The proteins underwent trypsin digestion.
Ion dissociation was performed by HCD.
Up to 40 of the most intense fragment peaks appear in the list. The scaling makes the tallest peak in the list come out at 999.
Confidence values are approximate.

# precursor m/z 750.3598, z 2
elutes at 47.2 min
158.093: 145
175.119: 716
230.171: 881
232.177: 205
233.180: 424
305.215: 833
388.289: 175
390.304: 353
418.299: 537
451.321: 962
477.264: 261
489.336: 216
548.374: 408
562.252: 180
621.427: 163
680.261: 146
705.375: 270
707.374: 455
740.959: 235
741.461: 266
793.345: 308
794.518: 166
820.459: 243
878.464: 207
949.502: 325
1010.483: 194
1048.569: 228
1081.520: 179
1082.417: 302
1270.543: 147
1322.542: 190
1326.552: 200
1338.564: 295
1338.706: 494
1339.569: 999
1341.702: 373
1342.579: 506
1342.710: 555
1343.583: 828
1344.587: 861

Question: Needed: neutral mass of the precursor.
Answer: 1498.705 Da. Working: subtract the proton mass 1.00728 from the m/z, then multiply by 2.

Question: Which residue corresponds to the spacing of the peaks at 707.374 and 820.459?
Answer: Subtraction gives 113.085, which matches the residue mass of leucine or isoleucine (L/I) (113.084).

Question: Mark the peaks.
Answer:
158.093	y1-17
175.119	y1
305.215	cleaved tag
390.304	a1
418.299	b1
680.261	y5
707.374	b3
793.345	y6
820.459	b4
1082.417	y8

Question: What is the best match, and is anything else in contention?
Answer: (tmtpro)-LC(cam)ELC(cam)C(cam)ANR - 99%

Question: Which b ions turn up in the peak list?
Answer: b1, b3 and b4.

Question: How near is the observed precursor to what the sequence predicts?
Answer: Calculated m/z 750.3580 implies an error of +2.3 ppm.